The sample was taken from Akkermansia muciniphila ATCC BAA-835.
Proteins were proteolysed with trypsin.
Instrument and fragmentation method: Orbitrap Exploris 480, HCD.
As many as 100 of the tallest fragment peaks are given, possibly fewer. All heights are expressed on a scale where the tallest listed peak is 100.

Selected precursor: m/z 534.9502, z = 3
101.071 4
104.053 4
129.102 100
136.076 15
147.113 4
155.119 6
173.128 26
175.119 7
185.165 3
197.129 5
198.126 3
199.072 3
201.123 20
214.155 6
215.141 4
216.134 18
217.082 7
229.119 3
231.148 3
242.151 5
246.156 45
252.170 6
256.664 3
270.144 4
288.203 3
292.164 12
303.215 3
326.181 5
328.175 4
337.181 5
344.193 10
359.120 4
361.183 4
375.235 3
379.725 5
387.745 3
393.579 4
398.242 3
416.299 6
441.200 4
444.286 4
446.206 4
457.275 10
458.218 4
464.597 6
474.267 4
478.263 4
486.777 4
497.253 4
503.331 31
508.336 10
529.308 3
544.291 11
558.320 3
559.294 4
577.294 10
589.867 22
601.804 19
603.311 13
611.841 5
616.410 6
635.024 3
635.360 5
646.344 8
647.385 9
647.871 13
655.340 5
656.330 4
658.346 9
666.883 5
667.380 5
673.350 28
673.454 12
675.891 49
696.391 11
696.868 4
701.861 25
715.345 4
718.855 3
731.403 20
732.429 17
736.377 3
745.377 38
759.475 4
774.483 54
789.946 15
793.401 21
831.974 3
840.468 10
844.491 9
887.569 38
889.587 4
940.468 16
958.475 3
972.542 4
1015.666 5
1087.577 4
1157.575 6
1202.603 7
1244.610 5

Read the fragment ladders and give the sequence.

The precursor, m/z 534.9502 with charge state 3+, has neutral mass 1601.829 Da.

Take water plus a proton (19.018) as the start and read the y series from the C-terminus:
y1 175.119: +156.101 = R
y2 246.156: +71.037 = A
y3 361.183: +115.027 = D
y4 474.267: +113.084 = L/I
y5 603.311: +129.044 = E
y6 731.403: +128.092 = K
y7 844.491: +113.088 = L/I
y8 972.542: +128.051 = Q
y9 1087.577: +115.035 = D
y10 1202.603: +115.026 = D
Final y -> MH+: 400.23 = an unread stretch

Partial sequence: [400.23]DDQLKELDAR. L is written for L/I.

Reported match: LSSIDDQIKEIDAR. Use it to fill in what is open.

400.23: LSSI, 400.232 by calculation
Peptide mass: 1601.826 Da (calculated).

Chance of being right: 0.99
Annotation: 175.119 = y1, 246.156 = y2, 361.183 = y3, 474.267 = y4, 603.311 = y5, 731.403 = y6, 844.491 = y7, 972.542 = y8, 486.777 = y8^2, 1087.577 = y9, 544.291 = y9^2, 1202.603 = y10, 601.804 = y10^2, 658.346 = y11^2, 701.861 = y12^2, 745.377 = y13^2, 497.253 = y13^3, 201.123 = b2, 478.263 = y8-NH3^2, 736.377 = y13-H2O^2, 270.144 = b3-H2O, 173.128 = a2, 359.120 = internal-DDQ, 101.071 = imm. Q
Looks chimeric with: SKQLTDIGDYKITGLSIRK/4 at m/z 534.81, with 147.113 = y1, 216.134 = b2, 303.215 = y2, 344.193 = b3, 416.299 = y3, 457.275 = b4, 503.331 = y4, 558.320 = b5, 616.410 = y5, 673.350 = b6, 774.483 = y7, 887.569 = y8, 1015.666 = y9